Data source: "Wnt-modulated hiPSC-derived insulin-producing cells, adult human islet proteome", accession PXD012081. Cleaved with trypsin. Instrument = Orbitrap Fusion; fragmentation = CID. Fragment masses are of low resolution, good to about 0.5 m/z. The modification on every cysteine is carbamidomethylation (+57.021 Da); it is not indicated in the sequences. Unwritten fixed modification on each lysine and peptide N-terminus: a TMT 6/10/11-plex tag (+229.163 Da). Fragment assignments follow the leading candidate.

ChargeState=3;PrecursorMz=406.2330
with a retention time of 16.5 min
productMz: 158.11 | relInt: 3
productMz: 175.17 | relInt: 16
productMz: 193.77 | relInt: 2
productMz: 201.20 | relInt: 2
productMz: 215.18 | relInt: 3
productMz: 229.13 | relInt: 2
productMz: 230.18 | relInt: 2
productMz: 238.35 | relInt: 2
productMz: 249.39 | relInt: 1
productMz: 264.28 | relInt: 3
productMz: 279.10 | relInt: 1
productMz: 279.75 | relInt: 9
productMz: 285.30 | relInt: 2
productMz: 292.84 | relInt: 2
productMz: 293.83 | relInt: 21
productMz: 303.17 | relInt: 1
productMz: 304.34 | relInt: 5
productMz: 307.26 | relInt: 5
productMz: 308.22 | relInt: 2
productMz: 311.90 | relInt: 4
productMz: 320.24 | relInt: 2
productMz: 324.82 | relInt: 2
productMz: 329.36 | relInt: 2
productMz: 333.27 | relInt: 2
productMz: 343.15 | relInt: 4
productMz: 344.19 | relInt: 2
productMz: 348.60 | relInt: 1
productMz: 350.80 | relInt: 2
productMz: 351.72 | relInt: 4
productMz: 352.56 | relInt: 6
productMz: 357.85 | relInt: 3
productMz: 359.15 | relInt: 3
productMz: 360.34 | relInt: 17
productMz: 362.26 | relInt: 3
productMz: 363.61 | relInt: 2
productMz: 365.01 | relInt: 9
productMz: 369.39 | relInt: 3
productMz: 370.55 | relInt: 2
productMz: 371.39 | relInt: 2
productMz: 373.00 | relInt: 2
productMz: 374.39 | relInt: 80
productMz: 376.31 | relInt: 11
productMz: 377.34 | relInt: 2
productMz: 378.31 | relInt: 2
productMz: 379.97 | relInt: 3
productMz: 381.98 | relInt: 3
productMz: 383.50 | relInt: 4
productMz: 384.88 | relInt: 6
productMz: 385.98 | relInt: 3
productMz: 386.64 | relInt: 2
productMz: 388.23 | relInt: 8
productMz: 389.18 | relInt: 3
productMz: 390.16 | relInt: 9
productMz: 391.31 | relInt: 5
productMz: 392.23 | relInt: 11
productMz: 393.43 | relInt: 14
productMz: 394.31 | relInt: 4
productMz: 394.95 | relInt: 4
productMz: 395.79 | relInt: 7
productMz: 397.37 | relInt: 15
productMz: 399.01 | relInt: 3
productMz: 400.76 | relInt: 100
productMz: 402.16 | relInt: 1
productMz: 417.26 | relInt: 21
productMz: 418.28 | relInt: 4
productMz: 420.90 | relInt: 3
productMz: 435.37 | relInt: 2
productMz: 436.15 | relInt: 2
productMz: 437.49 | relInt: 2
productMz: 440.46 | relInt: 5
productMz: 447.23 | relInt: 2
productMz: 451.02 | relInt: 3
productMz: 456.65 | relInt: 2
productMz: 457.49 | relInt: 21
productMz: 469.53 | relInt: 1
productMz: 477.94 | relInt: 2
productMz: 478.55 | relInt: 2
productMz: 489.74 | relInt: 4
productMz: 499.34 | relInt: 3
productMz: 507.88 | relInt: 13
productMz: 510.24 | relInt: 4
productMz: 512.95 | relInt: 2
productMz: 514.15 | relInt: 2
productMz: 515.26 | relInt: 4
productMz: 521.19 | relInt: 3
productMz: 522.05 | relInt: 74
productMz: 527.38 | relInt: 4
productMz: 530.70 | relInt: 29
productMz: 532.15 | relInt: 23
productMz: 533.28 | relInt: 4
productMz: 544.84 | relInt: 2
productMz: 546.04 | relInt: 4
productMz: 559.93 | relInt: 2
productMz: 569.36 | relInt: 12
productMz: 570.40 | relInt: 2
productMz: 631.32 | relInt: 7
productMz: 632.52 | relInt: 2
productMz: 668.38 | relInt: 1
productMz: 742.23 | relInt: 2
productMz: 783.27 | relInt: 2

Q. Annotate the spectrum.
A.
- 175.17: y1
- 417.26: y3
- 532.15: y4
- 631.32: y5
- 293.83: b3 2+
- 400.76: b5 2+
- 457.49: b6 2+
- 522.05: b7 2+
- 158.11: y1-NH3
- 569.36: b3-NH3
- 418.28: y3 iso1
- 533.28: y4 iso1
- 570.40: b3-NH3 iso1
- 632.52: y5 iso1

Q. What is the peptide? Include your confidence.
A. RAEVDLER (almost certain)

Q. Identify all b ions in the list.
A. b3, b5, b6 and b7.

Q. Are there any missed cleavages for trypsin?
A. The peptide has 1, after R1.

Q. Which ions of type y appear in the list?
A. y1, y3, y4 and y5.

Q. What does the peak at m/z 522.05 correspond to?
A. m/z 522.05 = b7 2+; the first 7 residues (RAEVDLE), charge 2+.